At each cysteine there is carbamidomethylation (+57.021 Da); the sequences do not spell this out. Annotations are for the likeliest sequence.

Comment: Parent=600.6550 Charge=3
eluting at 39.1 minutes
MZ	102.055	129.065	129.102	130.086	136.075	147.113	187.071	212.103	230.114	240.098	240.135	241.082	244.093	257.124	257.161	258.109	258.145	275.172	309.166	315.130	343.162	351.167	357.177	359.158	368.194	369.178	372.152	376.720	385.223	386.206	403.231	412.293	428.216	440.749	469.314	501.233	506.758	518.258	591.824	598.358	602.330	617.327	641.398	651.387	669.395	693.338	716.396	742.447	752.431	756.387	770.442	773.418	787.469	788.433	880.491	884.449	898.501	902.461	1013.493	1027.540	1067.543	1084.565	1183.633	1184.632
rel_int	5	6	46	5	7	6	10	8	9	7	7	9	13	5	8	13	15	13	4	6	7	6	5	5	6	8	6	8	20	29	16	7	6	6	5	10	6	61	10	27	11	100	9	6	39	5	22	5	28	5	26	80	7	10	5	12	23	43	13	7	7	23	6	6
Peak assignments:
y(1)	147.113
y(2)	275.172
y(3)	403.231
y(4)	518.258
y(5)	617.327
y(5)^2	309.166
y(6)	716.396
y(7)	773.418
y(8)	902.461
b(4)	412.293
b(5)	469.314
b(6)	598.358
b(7)	669.395
b(8)	770.442
b(9)	898.501
b(10)	1027.540
b(11)	1084.565
b(12)	1183.633
y(1)-H2O	129.102
y(1)-NH3	130.086
y(2)-H2O	257.161
y(2)-NH3	258.145
y(3)-H2O	385.223
y(3)-NH3	386.206
y(4)-NH3	501.233
y(7)-NH3	756.387
y(8)-H2O	884.449
y(9)-NH3	1013.493
y(9)-H2O^2	506.758
b(7)-H2O	651.387
b(8)-H2O	752.431
b(8)-H2O^2	376.720
b(9)-H2O	880.491
b(9)-H2O^2	440.749
b(11)-NH3	1067.543
a(7)	641.398
a(8)	742.447
int GE	187.071
int TQ-H2O	212.103
int TQ	230.114
int QE-H2O	240.098
int DQ	244.093
int QQ	257.124
int QE	258.109
int QEG	315.130
int VDQ	343.162
int GLGE	357.177
int TQE	359.158
int DQQ	372.152
immonium E	102.055
b(12) M+1	1184.632
Assignment: KLGLGEATQEGVVDQQK
How sure: confident
Calculated monoisotopic mass: 1798.9425 Da; Precursor mass error: +0.4 ppm; Explained intensity: 90%; Cleavages seen: 13 of 16; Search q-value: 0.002; Measured neutral mass: 1798.943 Da; Cleavage: one end was not made by the enzyme

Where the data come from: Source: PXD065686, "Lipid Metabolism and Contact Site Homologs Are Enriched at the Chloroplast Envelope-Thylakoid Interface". Sample origin: Lathyrus oleraceus. Recorded for this sample: material: chloroplast membrane fraction; extract: sucrose gradient membrane fraction, in-gel tryptic digest. Cleavage enzyme: trypsin. Which instrument? Orbitrap Eclipse.